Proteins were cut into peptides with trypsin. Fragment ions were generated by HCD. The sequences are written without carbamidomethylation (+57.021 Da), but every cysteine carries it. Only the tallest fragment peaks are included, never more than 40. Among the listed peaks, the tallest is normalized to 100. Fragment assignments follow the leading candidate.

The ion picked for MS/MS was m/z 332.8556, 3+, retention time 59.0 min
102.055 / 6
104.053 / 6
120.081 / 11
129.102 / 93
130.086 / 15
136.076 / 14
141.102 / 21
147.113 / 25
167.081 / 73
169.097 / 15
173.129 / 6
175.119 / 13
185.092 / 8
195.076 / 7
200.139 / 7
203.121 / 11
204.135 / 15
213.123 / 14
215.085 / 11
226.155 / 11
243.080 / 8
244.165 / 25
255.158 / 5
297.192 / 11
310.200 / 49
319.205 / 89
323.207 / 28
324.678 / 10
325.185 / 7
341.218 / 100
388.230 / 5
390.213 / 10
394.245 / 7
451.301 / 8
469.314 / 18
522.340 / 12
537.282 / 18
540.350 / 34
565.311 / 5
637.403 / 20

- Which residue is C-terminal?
  K (lysine).

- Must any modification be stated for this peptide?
  The answer is no.

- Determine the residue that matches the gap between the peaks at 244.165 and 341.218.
  The interval measures 97.053 and matches proline (P), residue mass 97.053.

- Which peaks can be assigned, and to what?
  {"102.055": "a1", "104.053": "imm M", "129.102": "y1-H2O", "130.086": "y1-NH3", "141.102": "internal PA-CO", "147.113": "y1", "169.097": "internal PA", "200.139": "internal AK", "226.155": "y2-H2O", "243.080": "b2-H2O", "244.165": "y2", "297.192": "internal PAK", "319.205": "y6²⁺", "323.207": "y3-H2O", "341.218": "y3", "394.245": "internal PAKP", "451.301": "y4-H2O", "469.314": "y4", "540.350": "y5", "637.403": "y6"}

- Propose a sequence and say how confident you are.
  EMVPAKPPK, 0.99

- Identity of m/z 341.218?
  That peak, m/z 341.218, is y3: the last 3 residues (PPK), charge 1+.

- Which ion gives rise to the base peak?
  The ion y3 accounts for m/z 341.218: the last 3 residues (PPK), charge 1+.

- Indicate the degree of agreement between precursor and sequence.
  That is an error of -2.4 ppm, since the calculated m/z is 332.8564.